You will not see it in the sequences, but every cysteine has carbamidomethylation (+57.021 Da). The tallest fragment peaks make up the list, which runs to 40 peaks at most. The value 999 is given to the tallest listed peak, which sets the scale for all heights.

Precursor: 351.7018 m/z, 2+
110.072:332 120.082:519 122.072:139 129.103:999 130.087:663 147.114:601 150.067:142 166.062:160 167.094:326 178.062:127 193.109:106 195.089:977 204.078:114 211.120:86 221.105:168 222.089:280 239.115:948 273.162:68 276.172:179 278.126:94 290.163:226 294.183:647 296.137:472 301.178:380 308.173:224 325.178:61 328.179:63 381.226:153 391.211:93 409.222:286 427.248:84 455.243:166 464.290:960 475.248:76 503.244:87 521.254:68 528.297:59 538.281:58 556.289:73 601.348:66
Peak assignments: y1-18 129.103; internal HG 195.089; y4 464.290; b2 239.115; y1-17 130.087; y2 294.183; y1 147.114; imm. F 120.082; b3 296.137; y5^2 301.178; imm. H 110.072; internal HG-28 167.094; b4 409.222; internal HGL 308.173; y2-18 276.172; b2-18 221.105; internal HGLF 455.243; a4 381.226; b3-18 278.126; b4-18 391.211; a2 211.120; b5 556.289; y5 601.348; a5 528.297; b5-18 538.281
Sequence: THGLFK
How sure: near certain
Not ruled out: none found
Molecular formula: C33H51N9O8 | Mass error: +4.2 ppm | Explained intensity: 84% | Precursor neutral mass: 701.389 Da | Residues whose order the peaks leave open: none

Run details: The material is from Homo sapiens. Proteolytic enzyme: trypsin. Fragment ions were generated by HCD.